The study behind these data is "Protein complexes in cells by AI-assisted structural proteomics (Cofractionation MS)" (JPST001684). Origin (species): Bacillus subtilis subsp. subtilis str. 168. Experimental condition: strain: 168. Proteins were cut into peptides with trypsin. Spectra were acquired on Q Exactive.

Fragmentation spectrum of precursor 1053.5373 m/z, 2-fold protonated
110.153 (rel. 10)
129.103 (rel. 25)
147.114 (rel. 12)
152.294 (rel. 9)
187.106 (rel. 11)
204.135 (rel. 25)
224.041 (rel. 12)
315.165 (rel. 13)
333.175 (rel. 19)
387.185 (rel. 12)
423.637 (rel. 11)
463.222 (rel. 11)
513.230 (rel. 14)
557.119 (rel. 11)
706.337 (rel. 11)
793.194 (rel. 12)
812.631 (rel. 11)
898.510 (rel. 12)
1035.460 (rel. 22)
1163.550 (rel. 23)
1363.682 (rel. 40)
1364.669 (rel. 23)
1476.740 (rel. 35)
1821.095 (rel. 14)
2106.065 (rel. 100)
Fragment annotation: {"y1-H2O+": 129.10, "y1+": 147.11, "y2-NH3+": 187.11, "y2+": 204.14, "y3-H2O+": 315.17, "y3+": 333.18, "internal VSAE": 387.19, "b6-H2O+": 513.23, "y6+": 706.34, "y9+": 1035.46, "y10+": 1163.55, "y12+": 1363.68, "y13+": 1476.74}
Potential peptides:
* GSVSAEVISLKAEEMIEEGK (prob. 90%)
Mass error: +1.8 ppm
Explained intensity: 53%
Cleavages seen: 8 of 19
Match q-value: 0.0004
Protein match: Transaldolase (tal, P19669)
Residues: 53-72
Measured neutral mass: 2105.060 Da
Stretches of unproven order: G1-V7, S9-L10, A12-E14, M15-E17